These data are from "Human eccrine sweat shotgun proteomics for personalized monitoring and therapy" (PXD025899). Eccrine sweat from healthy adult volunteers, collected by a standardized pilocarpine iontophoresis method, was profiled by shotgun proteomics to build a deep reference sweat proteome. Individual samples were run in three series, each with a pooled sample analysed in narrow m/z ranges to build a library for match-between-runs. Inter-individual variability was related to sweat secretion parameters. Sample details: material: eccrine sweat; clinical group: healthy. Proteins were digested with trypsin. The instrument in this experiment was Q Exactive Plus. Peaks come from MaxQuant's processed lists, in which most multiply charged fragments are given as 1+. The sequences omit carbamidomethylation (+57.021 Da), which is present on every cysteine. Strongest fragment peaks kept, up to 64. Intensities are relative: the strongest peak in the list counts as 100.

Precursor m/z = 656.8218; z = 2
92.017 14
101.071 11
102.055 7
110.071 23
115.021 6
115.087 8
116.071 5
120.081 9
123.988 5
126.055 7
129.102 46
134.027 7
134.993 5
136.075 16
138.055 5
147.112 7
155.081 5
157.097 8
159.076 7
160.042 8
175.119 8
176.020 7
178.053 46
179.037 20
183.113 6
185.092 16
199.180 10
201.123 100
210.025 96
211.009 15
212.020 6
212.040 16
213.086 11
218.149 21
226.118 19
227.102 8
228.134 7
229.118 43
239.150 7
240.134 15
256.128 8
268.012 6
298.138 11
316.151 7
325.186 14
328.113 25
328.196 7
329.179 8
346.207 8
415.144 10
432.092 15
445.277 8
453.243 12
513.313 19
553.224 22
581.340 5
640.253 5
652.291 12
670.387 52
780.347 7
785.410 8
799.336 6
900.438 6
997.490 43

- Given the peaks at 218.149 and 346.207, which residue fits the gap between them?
  Spacing 128.058 -> glutamine (Q), residue mass 128.059.

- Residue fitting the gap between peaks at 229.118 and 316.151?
  Difference 87.033, in line with serine (S) (residue mass 87.032).

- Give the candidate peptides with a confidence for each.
  DLSPDDPQVQKA
Probability: 0.99

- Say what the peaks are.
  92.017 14 ?
101.071 11 imm Q
102.055 7 ?
110.071 23 ?
115.021 6 ?
115.087 8 ?
116.071 5 ?
120.081 9 ?
123.988 5 ?
126.055 7 ?
129.102 46 ?
134.027 7 ?
134.993 5 ?
136.075 16 ?
138.055 5 ?
147.112 7 ?
155.081 5 ?
157.097 8 ?
159.076 7 ?
160.042 8 ?
175.119 8 ?
176.020 7 ?
178.053 46 ?
179.037 20 ?
183.113 6 ?
185.092 16 ?
199.180 10 ?
201.123 100 a2
210.025 96 ?
211.009 15 ?
212.020 6 ?
212.040 16 ?
213.086 11 ?
218.149 21 y2
226.118 19 ?
227.102 8 ?
228.134 7 ?
229.118 43 b2
239.150 7 ?
240.134 15 ?
256.128 8 ?
268.012 6 ?
298.138 11 b3-H2O
316.151 7 b3
325.186 14 internal PQV
328.113 25 internal PDD
328.196 7 y3-H2O
329.179 8 y3-NH3
346.207 8 y3
415.144 10 internal SPDD
432.092 15 ?
445.277 8 y4
453.243 12 internal PQVQ
513.313 19 ?
553.224 22 internal PDDPQ
581.340 5 internal PQVQK
640.253 5 ?
652.291 12 internal PDDPQV
670.387 52 y6
780.347 7 ?
785.410 8 y7
799.336 6 ?
900.438 6 y8
997.490 43 y9